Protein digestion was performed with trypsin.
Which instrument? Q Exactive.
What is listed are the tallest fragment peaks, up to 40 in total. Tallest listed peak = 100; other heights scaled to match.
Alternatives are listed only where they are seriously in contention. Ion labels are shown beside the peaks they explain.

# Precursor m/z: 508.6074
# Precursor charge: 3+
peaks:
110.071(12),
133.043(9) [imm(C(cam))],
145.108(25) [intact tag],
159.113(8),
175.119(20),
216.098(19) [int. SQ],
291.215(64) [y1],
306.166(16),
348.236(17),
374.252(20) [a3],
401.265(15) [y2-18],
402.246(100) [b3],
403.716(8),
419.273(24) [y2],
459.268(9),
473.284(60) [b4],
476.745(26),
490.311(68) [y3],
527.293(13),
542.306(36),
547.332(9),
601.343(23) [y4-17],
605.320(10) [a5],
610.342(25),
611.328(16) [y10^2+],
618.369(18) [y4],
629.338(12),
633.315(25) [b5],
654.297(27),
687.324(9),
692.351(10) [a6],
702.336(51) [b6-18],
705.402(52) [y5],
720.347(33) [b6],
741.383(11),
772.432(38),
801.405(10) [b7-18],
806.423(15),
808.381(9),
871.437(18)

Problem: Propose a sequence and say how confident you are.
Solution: [+144.1021]-TGVAC[+57.0215]SVSQAQK[+144.1021] - 99%

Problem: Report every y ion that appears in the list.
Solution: y1, y2, y3, y4, y5 and y10.

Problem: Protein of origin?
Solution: Large ribosomal subunit protein uL6 (Rpl9, P51410), residues 130 to 141 (other genes whose proteins hold it: 1).

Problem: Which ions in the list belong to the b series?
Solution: b3, b4, b5 and b6.